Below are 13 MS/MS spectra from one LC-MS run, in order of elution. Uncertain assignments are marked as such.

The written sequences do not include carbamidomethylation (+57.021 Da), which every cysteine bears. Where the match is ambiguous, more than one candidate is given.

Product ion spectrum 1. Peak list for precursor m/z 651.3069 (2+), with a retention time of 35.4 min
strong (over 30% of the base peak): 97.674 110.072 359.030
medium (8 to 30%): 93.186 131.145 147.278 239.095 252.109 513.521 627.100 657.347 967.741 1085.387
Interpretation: GGHCSLFAPEAR
Conf.: 60%
Peaks accounted for: 110.072 -> imm H; 252.109 -> b3

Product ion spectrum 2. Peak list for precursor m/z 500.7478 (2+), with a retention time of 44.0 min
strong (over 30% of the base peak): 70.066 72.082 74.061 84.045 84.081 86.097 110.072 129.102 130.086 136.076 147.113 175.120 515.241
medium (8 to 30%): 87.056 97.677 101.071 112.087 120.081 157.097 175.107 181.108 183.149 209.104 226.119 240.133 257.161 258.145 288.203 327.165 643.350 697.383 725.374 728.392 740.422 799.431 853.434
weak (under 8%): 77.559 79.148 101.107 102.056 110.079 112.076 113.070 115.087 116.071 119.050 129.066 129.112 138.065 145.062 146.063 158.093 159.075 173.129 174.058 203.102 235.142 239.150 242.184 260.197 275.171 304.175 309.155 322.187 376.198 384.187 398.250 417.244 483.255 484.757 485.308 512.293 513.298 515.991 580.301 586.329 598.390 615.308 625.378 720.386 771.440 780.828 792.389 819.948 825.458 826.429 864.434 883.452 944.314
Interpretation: HALM(+15.99)DLER
Conf.: 85%
Modifications: oxidation on M4
Backbone bonds with an ion: 4 of 7
Peaks accounted for: 84.045 -> imm E-H2O; 86.097 -> imm L/I; 102.056 -> imm E; 110.072 -> imm H; 112.087 -> imm R-NH3; 129.112 -> imm R; 158.093 -> y1-NH3; 175.120 -> y1; 181.108 -> a2; 209.104 -> b2; 304.175 -> b3-H2O; 322.187 -> b3; 417.244 -> y3; 515.241 -> y4-NH3; 615.308 -> y5-CH4SO; 728.392 -> y6-CH4SO; 792.389 -> y6; 799.431 -> y7-CH4SO

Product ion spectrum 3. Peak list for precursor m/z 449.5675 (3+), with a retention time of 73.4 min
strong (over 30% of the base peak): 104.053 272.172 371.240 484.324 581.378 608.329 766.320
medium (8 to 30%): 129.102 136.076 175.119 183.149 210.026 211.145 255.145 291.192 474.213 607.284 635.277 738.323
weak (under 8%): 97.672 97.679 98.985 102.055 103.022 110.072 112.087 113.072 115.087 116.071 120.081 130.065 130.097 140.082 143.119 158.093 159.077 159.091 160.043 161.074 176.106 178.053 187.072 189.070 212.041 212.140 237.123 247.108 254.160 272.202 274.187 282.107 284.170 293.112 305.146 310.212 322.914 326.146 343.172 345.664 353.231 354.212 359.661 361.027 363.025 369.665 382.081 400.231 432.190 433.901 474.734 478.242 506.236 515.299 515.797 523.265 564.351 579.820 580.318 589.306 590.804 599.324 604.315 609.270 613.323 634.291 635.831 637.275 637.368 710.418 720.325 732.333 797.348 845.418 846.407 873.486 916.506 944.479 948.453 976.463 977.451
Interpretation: MGERYEPLVPR
Conf.: 99%
Modifications: none
Backbone bonds with an ion: 10 of 10
Peaks accounted for: 102.055 -> imm E; 104.053 -> imm M; 112.087 -> imm R-NH3; 136.076 -> imm Y; 158.093 -> y1-NH3; 159.077 -> GE-CO internal; 161.074 -> a2; 175.119 -> y1; 183.149 -> PL-CO internal; 187.072 -> GE internal; 189.070 -> b2; 211.145 -> PL internal; 254.160 -> y2-H2O; 255.145 -> y2-NH3; 272.172 -> y2; 291.192 -> y5++; 293.112 -> YE internal; 310.212 -> PLV internal; 343.172 -> GER internal; 353.231 -> y3-H2O; 354.212 -> y3-NH3; 371.240 -> y3; 432.190 -> b7++; 474.213 -> b4; 484.324 -> y4; 506.236 -> GERY internal; 515.299 -> y8++; 515.797 -> y8++ isotope; 564.351 -> y5-NH3; 579.820 -> y9++; 580.318 -> y9++ isotope; 581.378 -> y5; 599.324 -> y10-H2O++; 608.329 -> y10++; 637.275 -> b5; 710.418 -> y6; 738.323 -> a6; 766.320 -> b6; 873.486 -> y7; 976.463 -> b8

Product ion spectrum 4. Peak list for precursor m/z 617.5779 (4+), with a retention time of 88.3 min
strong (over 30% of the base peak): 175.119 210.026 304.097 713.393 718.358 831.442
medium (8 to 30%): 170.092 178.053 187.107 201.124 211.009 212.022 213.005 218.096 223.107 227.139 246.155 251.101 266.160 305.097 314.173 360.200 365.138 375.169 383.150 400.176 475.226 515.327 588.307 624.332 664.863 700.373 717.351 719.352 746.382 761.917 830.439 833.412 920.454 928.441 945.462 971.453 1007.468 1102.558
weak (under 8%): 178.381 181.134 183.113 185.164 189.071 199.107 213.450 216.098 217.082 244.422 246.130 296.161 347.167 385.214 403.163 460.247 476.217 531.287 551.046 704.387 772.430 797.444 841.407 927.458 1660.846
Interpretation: NMHKLSYAPPTADRIQEVQLR
Conf.: 90%
Modifications: none
Backbone bonds with an ion: 9 of 20
Peaks accounted for: 175.119 -> y1; 218.096 -> a2; 296.161 -> PPT internal; 314.173 -> y5-NH3++; 365.138 -> b3-H2O; 383.150 -> b3; 515.327 -> y4; 624.332 -> b5; 664.863 -> y11++; 704.387 -> y12-H2O++; 713.393 -> y12++; 761.917 -> y13++; 772.430 -> y6; 797.444 -> y14++; 927.458 -> b8-H2O; 928.441 -> b8-NH3; 945.462 -> b8

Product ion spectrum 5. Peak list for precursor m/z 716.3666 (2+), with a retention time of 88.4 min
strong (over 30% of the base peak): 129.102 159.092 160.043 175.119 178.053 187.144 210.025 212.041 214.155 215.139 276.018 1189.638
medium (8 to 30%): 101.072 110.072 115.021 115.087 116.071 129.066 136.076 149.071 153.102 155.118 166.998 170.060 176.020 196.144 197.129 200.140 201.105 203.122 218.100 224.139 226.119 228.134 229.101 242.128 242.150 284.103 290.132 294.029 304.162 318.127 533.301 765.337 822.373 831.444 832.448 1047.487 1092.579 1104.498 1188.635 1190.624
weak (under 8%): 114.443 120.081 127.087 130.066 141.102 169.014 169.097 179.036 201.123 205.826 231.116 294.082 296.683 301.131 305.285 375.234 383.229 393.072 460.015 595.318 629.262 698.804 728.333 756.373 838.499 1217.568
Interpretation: TILGPQGGFAGEER
Conf.: 90%
Modifications: none
Backbone bonds with an ion: 6 of 13
Peaks accounted for: 101.072 -> imm Q; 120.081 -> imm F; 175.119 -> y1; 187.144 -> a2; 197.129 -> b2-H2O; 215.139 -> b2; 304.162 -> y2; 822.373 -> y8; 1047.487 -> y10; 1104.498 -> y11

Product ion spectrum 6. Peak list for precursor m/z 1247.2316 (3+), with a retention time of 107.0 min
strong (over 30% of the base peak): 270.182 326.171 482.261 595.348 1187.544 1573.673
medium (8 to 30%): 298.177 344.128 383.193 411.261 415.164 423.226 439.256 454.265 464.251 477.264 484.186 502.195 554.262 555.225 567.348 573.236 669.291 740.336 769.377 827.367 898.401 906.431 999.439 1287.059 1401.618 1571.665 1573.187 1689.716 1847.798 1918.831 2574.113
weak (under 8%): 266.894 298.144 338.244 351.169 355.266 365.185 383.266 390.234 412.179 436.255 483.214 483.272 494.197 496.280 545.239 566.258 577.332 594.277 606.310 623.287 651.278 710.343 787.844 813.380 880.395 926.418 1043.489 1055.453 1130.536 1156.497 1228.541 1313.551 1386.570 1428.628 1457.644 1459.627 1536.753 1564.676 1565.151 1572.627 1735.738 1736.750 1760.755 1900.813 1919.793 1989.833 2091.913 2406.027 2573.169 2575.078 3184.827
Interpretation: GVLPDLPMDASAPAENATAASADGGGTDGSHHYESKGSV
Conf.: 99%
Modifications: none
Backbone bonds with an ion: 19 of 38
Peaks accounted for: 270.182 -> b3; 326.171 -> LPD internal; 344.128 -> PMD internal; 390.234 -> y4; 415.164 -> PMDA internal; 423.226 -> PDLP internal; 439.256 -> LPDL internal; 454.265 -> a5; 464.251 -> b5-H2O; 477.264 -> y5; 482.261 -> b5; 502.195 -> PMDAS internal; 554.262 -> PDLPM internal; 567.348 -> a6; 573.236 -> PMDASA internal; 577.332 -> b6-H2O; 594.277 -> y11++; 595.348 -> b6; 606.310 -> y6; 669.291 -> PDLPMD internal; 769.377 -> y7; 787.844 -> y16++; 906.431 -> y8; 1043.489 -> y9; 1130.536 -> y10; 1187.544 -> y11; 1287.059 -> y27++; 1313.551 -> y28-H2O++; 1386.570 -> y13-NH3; 1401.618 -> y30++; 1564.676 -> y33-NH3++; 1573.187 -> y33++; 1689.716 -> y17; 1735.738 -> y36++; 1760.755 -> y18; 1847.798 -> y19; 1900.813 -> y20-H2O; 1918.831 -> y20; 1989.833 -> y21

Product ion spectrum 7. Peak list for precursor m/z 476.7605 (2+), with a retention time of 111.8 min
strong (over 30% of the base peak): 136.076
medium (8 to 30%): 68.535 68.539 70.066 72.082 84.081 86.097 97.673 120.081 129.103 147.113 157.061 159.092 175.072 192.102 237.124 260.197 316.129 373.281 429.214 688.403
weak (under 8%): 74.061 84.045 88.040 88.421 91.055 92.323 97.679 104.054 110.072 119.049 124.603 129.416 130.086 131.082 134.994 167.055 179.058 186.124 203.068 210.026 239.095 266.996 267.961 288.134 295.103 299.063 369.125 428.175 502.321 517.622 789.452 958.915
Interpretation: YTWELLK
Conf.: 99%
Modifications: none
Backbone bonds with an ion: 6 of 6
Peaks accounted for: 74.061 -> imm T; 84.045 -> imm E-H2O; 84.081 -> imm K-NH3; 86.097 -> imm L/I; 129.103 -> y1-H2O; 130.086 -> y1-NH3; 136.076 -> imm Y; 147.113 -> y1; 159.092 -> imm W; 237.124 -> a2; 260.197 -> y2; 288.134 -> TW internal; 316.129 -> WE internal; 373.281 -> y3; 429.214 -> WEL internal; 502.321 -> y4; 688.403 -> y5; 789.452 -> y6

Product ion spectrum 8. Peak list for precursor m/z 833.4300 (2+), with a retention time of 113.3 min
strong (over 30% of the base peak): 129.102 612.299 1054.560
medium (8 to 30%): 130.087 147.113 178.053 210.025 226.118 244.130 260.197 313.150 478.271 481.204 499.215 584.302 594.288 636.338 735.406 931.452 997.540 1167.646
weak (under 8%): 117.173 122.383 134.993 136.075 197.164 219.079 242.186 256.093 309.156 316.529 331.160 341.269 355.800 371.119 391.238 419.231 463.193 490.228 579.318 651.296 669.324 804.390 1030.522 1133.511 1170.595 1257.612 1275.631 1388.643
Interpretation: (-17.03)-QGSDKIGYVVGTSMLK
Conf.: 99%
Modifications: cyclisation to pyroglutamate on the N-terminus
Backbone bonds with an ion: 12 of 15
Peaks accounted for: 129.102 -> y1-H2O; 130.087 -> y1-NH3; 136.075 -> imm Y; 147.113 -> y1; 219.079 -> SM internal; 242.186 -> y2-H2O; 244.130 -> DK internal; 256.093 -> b3; 260.197 -> y2; 313.150 -> SDK-H2O internal; 331.160 -> SDK internal; 371.119 -> b4; 391.238 -> y3; 419.231 -> GYVV internal; 478.271 -> y4; 481.204 -> b5-H2O; 499.215 -> b5; 579.318 -> y5; 584.302 -> a6; 594.288 -> b6-H2O; 612.299 -> b6; 636.338 -> y6; 669.324 -> b7; 735.406 -> y7; 931.452 -> b9; 997.540 -> y9; 1030.522 -> b10; 1054.560 -> y10; 1167.646 -> y11; 1257.612 -> b13-H2O; 1275.631 -> b13; 1388.643 -> b14-H2O

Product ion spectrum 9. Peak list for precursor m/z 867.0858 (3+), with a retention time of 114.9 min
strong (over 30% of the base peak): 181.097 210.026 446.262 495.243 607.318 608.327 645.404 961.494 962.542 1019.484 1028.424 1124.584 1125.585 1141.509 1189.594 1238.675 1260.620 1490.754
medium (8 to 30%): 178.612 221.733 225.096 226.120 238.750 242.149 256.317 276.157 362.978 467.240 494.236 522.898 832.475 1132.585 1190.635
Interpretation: ASVEHSSQSDIPTAGLTDVEEAVEK
Conf.: 90%
Modifications: none
Backbone bonds with an ion: 8 of 24
Peaks accounted for: 242.149 -> AGL internal; 276.157 -> y2; 446.262 -> y4; 1019.484 -> y9; 1028.424 -> b10; 1132.585 -> y10; 1141.509 -> b11; 1189.594 -> y11; 1260.620 -> y12

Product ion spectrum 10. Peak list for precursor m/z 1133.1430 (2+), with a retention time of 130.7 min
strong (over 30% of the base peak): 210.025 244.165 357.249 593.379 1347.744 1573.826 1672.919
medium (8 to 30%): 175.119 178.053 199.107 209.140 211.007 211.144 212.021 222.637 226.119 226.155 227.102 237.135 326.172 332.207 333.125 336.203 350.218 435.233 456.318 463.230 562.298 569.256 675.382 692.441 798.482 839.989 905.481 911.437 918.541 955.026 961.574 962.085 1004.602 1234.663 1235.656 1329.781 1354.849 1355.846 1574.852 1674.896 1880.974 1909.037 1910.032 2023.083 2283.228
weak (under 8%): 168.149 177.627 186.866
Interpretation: LDDPQWRPLLLPEVHVLPK
Conf.: 99%
Modifications: none
Backbone bonds with an ion: 10 of 18
Peaks accounted for: 199.107 -> PE-CO internal; 209.140 -> VH-CO internal; 211.144 -> PL internal; 226.119 -> PQ internal; 226.155 -> y2-H2O; 227.102 -> PE internal; 237.135 -> VH internal; 244.165 -> y2; 326.172 -> PEV internal; 336.203 -> VHV internal; 350.218 -> HVL internal; 357.249 -> y3; 456.318 -> y4; 463.230 -> PEVH internal; 562.298 -> PEVHV internal; 569.256 -> b5; 593.379 -> y5; 675.382 -> PEVHVL internal; 692.441 -> y6; 905.481 -> b15++; 911.437 -> b7; 918.541 -> y8; 955.026 -> b16++; 961.574 -> y16++; 1234.663 -> b10; 1235.656 -> b10 isotope; 1347.744 -> b11; 1354.849 -> y12; 1355.846 -> y12 isotope; 1573.826 -> b13; 1672.919 -> b14; 1909.037 -> b16; 1910.032 -> b16 isotope

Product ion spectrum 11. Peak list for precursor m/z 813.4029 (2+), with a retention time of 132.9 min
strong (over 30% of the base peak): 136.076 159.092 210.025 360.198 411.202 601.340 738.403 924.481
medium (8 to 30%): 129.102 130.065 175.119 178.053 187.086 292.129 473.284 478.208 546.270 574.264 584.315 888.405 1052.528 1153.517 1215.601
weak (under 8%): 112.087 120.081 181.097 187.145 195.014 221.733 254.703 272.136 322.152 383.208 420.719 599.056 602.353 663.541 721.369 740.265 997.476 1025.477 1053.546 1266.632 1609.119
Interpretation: (-17.03)-QLWYQWHQIANR
Conf.: 99%
Modifications: cyclisation to pyroglutamate on the N-terminus
Backbone bonds with an ion: 8 of 11
Peaks accounted for: 112.087 -> imm R-NH3; 136.076 -> imm Y; 159.092 -> imm W; 175.119 -> y1; 272.136 -> y2-NH3; 292.129 -> YQ internal; 360.198 -> y3; 383.208 -> a3; 411.202 -> b3; 473.284 -> y4; 478.208 -> WYQ internal; 546.270 -> a4; 574.264 -> b4; 584.315 -> y5-NH3; 601.340 -> y5; 721.369 -> y6-NH3; 738.403 -> y6; 888.405 -> b6; 924.481 -> y7; 1025.477 -> b7; 1052.528 -> y8; 1153.517 -> b8; 1215.601 -> y9

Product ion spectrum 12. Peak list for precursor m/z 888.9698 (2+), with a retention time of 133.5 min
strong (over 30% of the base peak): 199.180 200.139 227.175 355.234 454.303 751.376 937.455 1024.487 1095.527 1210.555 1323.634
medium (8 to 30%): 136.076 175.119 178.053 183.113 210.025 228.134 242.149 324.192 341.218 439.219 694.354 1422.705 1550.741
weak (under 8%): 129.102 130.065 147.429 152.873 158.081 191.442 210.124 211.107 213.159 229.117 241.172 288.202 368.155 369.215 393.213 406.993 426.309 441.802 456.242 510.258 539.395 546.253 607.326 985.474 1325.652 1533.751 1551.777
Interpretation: LIQVLDASWGSSTMLR
Conf.: 99%
Modifications: none
Backbone bonds with an ion: 12 of 15
Peaks accounted for: 175.119 -> y1; 199.180 -> a2; 200.139 -> QV-CO internal; 213.159 -> VL internal; 227.175 -> b2; 228.134 -> QV internal; 229.117 -> LD internal; 242.149 -> IQ internal; 288.202 -> y2; 341.218 -> IQV internal; 355.234 -> b3; 426.309 -> a4; 454.303 -> b4; 456.242 -> QVLD internal; 607.326 -> y5; 694.354 -> y6; 751.376 -> y7; 937.455 -> y8; 1024.487 -> y9; 1095.527 -> y10; 1210.555 -> y11; 1323.634 -> y12; 1422.705 -> y13

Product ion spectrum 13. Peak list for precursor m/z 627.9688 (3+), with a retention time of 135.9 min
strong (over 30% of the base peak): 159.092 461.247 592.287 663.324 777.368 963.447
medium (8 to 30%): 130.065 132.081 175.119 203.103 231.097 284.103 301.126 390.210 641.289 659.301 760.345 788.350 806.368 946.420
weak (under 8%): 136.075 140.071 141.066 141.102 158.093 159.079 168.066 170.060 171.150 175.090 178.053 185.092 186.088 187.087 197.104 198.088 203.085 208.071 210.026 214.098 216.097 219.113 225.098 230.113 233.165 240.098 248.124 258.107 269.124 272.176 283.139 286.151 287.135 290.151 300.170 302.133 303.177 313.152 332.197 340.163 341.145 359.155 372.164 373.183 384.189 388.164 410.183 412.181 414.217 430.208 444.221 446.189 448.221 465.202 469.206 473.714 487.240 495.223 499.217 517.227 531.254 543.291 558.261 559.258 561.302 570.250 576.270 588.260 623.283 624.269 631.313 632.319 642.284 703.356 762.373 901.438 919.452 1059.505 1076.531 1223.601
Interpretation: TEQSAAAFLWNAMASQR
Conf.: 99%
Modifications: none
Backbone bonds with an ion: 15 of 16
Peaks accounted for: 158.093 -> y1-NH3; 159.092 -> imm W; 175.090 -> AM-CO internal; 175.119 -> y1; 186.088 -> NA internal; 198.088 -> QS-H2O internal; 203.085 -> AM internal; 203.103 -> a2; 216.097 -> QS internal; 219.113 -> AF internal; 230.113 -> SAA internal; 231.097 -> b2; 240.098 -> EQ-H2O internal; 258.107 -> EQ internal; 269.124 -> QSA-H2O internal; 272.176 -> LW-CO internal; 286.151 -> y2-NH3; 287.135 -> QSA internal; 290.151 -> AAF internal; 300.170 -> LW internal; 303.177 -> y2; 332.197 -> AFL internal; 341.145 -> b3-H2O; 359.155 -> b3; 372.164 -> WNA internal; 373.183 -> y3-NH3; 388.164 -> NAMA internal; 390.210 -> y3; 414.217 -> LWN internal; 444.221 -> y4-NH3; 446.189 -> b4; 461.247 -> y4; 473.714 -> y8-NH3++; 499.217 -> b5-H2O; 517.227 -> b5; 570.250 -> b6-H2O; 588.260 -> b6; 592.287 -> y5; 641.289 -> b7-H2O; 659.301 -> b7; 663.324 -> y6; 760.345 -> y7-NH3; 762.373 -> y14++; 777.368 -> y7; 788.350 -> b8-H2O; 806.368 -> b8; 901.438 -> b9-H2O; 919.452 -> b9; 946.420 -> y8-NH3; 963.447 -> y8; 1059.505 -> y9-NH3; 1076.531 -> y9; 1223.601 -> y10

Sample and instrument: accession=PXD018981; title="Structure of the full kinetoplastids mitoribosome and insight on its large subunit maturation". The study's record names Leishmania tarentolae and Trypanosoma cruzi cruzi. The peptides come from proteins digested with trypsin. Recorded with HCD fragmentation (instrument: Q Exactive).